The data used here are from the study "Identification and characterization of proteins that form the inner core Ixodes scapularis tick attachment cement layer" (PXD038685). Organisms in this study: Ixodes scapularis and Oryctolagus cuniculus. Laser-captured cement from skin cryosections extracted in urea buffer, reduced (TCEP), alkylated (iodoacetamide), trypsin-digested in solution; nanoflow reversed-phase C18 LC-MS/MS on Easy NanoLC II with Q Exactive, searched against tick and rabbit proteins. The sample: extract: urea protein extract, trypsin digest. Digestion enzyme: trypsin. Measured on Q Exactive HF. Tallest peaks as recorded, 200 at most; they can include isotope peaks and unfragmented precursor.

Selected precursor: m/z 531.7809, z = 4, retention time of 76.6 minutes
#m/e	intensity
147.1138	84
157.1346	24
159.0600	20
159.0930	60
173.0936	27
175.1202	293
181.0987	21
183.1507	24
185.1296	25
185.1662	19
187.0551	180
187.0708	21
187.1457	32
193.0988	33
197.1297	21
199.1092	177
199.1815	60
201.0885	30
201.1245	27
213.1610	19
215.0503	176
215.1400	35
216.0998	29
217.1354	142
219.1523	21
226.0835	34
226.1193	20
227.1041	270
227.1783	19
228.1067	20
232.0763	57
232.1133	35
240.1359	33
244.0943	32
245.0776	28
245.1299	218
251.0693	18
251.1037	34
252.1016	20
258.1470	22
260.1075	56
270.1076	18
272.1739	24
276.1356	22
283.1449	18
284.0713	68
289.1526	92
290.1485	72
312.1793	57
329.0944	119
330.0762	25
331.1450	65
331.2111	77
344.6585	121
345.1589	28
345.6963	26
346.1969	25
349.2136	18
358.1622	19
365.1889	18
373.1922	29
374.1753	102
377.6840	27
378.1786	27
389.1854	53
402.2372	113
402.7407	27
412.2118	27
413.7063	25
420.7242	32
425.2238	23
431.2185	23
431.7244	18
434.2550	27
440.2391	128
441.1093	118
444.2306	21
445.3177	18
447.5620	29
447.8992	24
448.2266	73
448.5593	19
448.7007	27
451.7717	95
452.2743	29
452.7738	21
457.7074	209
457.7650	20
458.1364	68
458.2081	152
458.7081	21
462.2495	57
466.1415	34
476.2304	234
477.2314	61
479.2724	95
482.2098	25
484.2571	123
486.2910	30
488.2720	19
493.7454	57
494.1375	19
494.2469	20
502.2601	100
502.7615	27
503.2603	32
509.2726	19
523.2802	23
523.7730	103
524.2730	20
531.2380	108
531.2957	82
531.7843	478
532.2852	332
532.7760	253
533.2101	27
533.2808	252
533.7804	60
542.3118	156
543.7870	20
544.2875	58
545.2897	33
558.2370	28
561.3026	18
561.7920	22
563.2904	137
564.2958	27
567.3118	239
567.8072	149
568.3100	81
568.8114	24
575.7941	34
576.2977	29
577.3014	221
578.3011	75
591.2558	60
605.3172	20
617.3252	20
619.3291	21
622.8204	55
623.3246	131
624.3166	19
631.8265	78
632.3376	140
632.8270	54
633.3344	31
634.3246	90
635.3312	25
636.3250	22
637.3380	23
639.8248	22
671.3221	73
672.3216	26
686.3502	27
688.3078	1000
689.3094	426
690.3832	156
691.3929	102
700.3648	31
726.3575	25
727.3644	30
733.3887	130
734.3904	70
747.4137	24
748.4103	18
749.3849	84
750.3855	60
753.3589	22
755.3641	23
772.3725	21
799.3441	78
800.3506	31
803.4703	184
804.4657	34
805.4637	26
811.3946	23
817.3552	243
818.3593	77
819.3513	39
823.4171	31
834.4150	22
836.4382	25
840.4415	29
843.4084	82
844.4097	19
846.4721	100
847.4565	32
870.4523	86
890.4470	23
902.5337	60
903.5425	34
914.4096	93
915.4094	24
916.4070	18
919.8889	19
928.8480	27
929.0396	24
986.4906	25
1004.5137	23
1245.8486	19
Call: KVNHFVDYFQLTNNKEK
Certainty: 0.90
Chemical formula: C97H146N26O28
Mass error: +6.8 ppm
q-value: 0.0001
Source protein: Hemelipoglycoprotein, putative (IscW_ISCW021709, B7Q406)
Protein's organism: Ixodes scapularis
Neutral mass: 2123.094 Da
Order taken from the database: K1-H4, F5-D7, N13-E16
Peak annotations: 147.11 [y1], 240.14 [b4++], 245.13 [y6+++], 258.15 [y2-H2O], 412.21 [b7-NH3++], 420.72 [b7++], 462.25 [b4-NH3], 479.27 [b4], 493.75 [b8-NH3++], 494.25 [b8-NH3++ isotope], 502.26 [b8++], 502.76 [b8++ isotope], 503.26 [b8++ 2nd isotope], 531.78 [precursor++++], 561.30 [y9++], 575.79 [b9++], 576.30 [b9++ isotope], 632.34 [y5], 634.32 [y10-NH3++], 639.82 [b10++], 733.39 [y6], 734.39 [y6 isotope], 823.42 [y13++], 840.44 [b7], 846.47 [y7], 986.49 [b8-NH3]
Apparently also in the isolation window: FPEPDWDR/2 at m/z 531.24, with 175.12 [y1], 290.15 [y2], 374.18 [b3], 476.23 [y3], 591.26 [y4], 688.31 [y5], 817.36 [y6], 914.41 [y7]